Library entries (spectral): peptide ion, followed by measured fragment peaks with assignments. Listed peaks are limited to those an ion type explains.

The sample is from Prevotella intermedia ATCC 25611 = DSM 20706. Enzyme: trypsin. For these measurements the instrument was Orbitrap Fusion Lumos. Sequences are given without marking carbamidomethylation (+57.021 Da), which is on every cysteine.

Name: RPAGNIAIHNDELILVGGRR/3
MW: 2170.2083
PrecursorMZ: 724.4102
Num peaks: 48
110.0709 248 H immonium
112.0865 65 R-NH3 immonium
157.1080 149 y(1)-H2O
175.1186 312 y(1)
329.2115 51 y(6)++
428.2361 65 y(4)-NH3
442.2952 69 y(8)++
445.2625 131 y(4)
465.7673 103 b(9)++
506.8165 320 y(9)++
522.7878 102 b(10)++
527.3056 58 y(5)-NH3
544.3311 111 y(5)
580.3019 248 b(11)++
609.3480 57 b(6)
636.3105 62 b(12)-NH3++
640.3890 131 y(6)-NH3
644.8229 443 b(12)++
652.3889 44 a(7)
657.4150 197 y(6)
672.3749 89 y(19)+++
680.3832 199 b(7)
689.8801 119 y(12)++
692.8550 65 b(13)-NH3++
701.3649 361 b(13)++
718.4062 273 p-H2O+++
718.7368 999 p-NH3+++
746.4205 41 y(13)++
753.4717 65 y(7)-NH3
757.9069 137 b(14)++
765.4724 184 a(8)
770.4991 124 y(7)
781.9405 46 y(14)++
782.4434 57 y(14)++ M+1
793.4673 335 b(8)
814.4475 46 b(15)++
814.9503 60 b(15)++ M+1
883.5827 71 y(8)
930.5253 73 b(9)
999.0543 215 b(19)++
999.5538 302 y(19)-NH3++
1008.0599 374 y(19)++
1012.6226 58 y(9)
1110.6226 51 y(10)-NH3
1127.6520 50 y(10)
1159.5935 195 b(11)
1224.6693 83 y(11)-NH3
1241.6924 67 y(11)
Match probability: 0.99